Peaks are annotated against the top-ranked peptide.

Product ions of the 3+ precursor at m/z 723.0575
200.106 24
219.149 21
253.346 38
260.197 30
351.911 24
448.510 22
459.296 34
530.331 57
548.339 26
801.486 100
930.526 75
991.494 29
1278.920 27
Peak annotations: 260.197 is y2 | 459.296 is y4 | 530.331 is y5 | 801.486 is y8 | 930.526 is y9 | 991.494 is b9 | 200.106 is int(AQ)
Peptide call: MTENALLFAFVEGTLAQAIK (90%)
PTMs: none
Calculated mass: 2166.1395 Da
Precursor error: +5.2 ppm
Intensity explained: 69%
Bond coverage: 6 of 19
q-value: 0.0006
From protein: Midasin (Mdn1, A2ANY6)
Species: Mus musculus

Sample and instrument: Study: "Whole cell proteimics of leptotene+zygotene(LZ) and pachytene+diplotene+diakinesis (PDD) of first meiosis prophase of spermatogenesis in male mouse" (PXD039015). The sample originates from Mus musculus. The study asks how L-2-hydroxyglutarate made by the testis-specific lactate dehydrogenase C affects centromeres and heterochromatin during male meiosis. This dataset compares whole-cell proteomes of FACS-sorted leptotene/zygotene cells with pachytene/diplotene/diakinesis germ cells from reporter mouse testes, with five to six replicates per stage. The proteins underwent trypsin digestion. Instrument: Q Exactive Plus, HCD.